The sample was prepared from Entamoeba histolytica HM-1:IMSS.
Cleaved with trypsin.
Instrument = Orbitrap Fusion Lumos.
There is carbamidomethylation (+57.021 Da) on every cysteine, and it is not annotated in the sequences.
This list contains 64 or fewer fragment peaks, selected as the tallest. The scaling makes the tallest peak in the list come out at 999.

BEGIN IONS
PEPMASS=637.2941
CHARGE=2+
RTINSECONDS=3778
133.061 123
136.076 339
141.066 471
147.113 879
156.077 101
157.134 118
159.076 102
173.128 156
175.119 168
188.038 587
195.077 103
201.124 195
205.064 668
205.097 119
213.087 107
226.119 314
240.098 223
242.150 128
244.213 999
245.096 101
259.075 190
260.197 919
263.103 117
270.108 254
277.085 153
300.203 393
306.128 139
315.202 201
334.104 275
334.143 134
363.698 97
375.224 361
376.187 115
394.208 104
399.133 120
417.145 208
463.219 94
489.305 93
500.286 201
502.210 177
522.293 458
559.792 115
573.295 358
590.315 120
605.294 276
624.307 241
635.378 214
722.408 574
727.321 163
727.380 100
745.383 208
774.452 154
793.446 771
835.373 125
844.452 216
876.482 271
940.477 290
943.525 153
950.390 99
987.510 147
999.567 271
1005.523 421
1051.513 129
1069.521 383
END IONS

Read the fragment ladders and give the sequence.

At charge 2+, a precursor m/z of 637.2941 gives a neutral mass of 1272.574 Da.

The y ladder begins at 19.018 (water plus a proton) and is read from the C-terminus:
y1 147.113: +128.095 = K
y2 260.197: +113.084 = L/I
y3 375.224: +115.027 = D
y4 522.293: +147.069 = F
y5 635.378: +113.085 = L/I
y6 722.408: +87.030 = S
y7 793.446: +71.038 = A
y8 940.477: +147.031 = M(+15.99)
y9 1069.521: +129.044 = E
From the last y ion to the intact peptide (MH+): 204.06 = a mass that would fit G + M(+15.99)

b ladder, read from the N-terminal end, beginning with a proton (1.007):
b2 205.064: +204.057 = a mass that would fit G + M(+15.99)
b3 334.104: +129.040 = E

Sequence with mass gaps: [gap 204.057]EM[Oxidation]ASLFDLK. Leu and Ile weigh the same, so both are written L.

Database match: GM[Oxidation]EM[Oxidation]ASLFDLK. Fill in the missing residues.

204.057 = GM[Oxidation] (calculated 204.057)
Peptide mass: 1272.573 Da (calculated).

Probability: 99%
Marked peaks:
- 147.113: y1 +K
- 260.197: y2 +L
- 375.224: y3 +D
- 522.293: y4 +F
- 635.378: y5 +L
- 722.408: y6 +S
- 793.446: y7 +A
- 940.477: y8 +M[Oxidation]
- 1069.521: y9 +E
- 205.064: b2 +GM[Oxidation]
- 334.104: b3 +E
- 876.482: y8-CH4SO
- 1005.523: y9-CH4SO
- 1051.513: y9-H2O
- 141.066: b2-CH4SO
- 270.108: b3-CH4SO
- 417.145: b4-CH4SO
- 950.390: b9-CH4SO
- 605.294: precursor-CH4SO++
- 376.187: internal LFD
- 463.219: internal SLFD
Looks chimeric with: M[Oxidation]WPAPQIQVVSQNTPAK, 3+, precursor 637.67. Ions: y3 315.202, b4 502.210, b6 727.321, y7 745.383, y8 844.452, y9 943.525